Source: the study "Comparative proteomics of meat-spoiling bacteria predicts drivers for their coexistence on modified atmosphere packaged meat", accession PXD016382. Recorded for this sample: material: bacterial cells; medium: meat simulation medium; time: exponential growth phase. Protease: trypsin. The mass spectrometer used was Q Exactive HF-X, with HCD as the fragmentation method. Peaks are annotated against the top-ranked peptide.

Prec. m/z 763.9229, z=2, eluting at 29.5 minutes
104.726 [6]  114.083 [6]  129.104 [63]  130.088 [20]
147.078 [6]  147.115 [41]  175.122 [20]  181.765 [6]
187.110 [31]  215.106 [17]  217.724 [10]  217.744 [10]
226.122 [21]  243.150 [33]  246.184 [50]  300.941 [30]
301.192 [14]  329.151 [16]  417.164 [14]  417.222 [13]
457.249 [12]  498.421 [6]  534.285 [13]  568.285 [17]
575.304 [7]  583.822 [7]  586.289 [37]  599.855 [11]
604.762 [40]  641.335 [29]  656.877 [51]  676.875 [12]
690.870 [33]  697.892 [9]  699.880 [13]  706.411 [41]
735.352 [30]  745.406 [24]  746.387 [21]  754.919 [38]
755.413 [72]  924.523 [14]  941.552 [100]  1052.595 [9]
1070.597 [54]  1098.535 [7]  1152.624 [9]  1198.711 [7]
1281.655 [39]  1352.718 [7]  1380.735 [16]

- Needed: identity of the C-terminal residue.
  Lysine, written K.

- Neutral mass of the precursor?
  A neutral mass of 1525.831 Da follows from (m/z − 1.00728) × 2.

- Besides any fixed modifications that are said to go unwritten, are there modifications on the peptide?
  Modifications to report: none.

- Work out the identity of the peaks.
  y1 at 147.115; y2 at 246.184; y5 at 575.304; y8 at 941.552; y9 at 1070.597; y10 at 1198.711; y10++ at 599.855; y11++ at 656.877; y12++ at 706.411; b2 at 215.106; b3 at 329.151; b4 at 457.249; b5 at 586.289; b10 at 1152.624; b11 at 1281.655; b11++ at 641.335; b12 at 1380.735; b12++ at 690.870; y1-H2O at 129.104; y1-NH3 at 130.088; y8-NH3 at 924.523; y9-H2O at 1052.595; y12-NH3++ at 697.892; b5-H2O at 568.285; a2 at 187.110; precursor-H2O++ at 754.919; precursor-NH3++ at 755.413; internal NK at 243.150

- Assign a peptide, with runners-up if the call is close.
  {"DVNKEPLRAEEVK": "99%"}

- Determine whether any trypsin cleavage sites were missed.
  Missed sites: 2, after K4 and R8.

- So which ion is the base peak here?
  For m/z 941.552, the assignment is y8: the last 8 residues (PLRAEEVK), charge 1+.

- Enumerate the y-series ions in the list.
  y1, y2, y5, y8, y9, y10, y11 and y12.

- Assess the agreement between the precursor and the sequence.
  Calculated m/z 763.9123 implies an error of +13.9 ppm.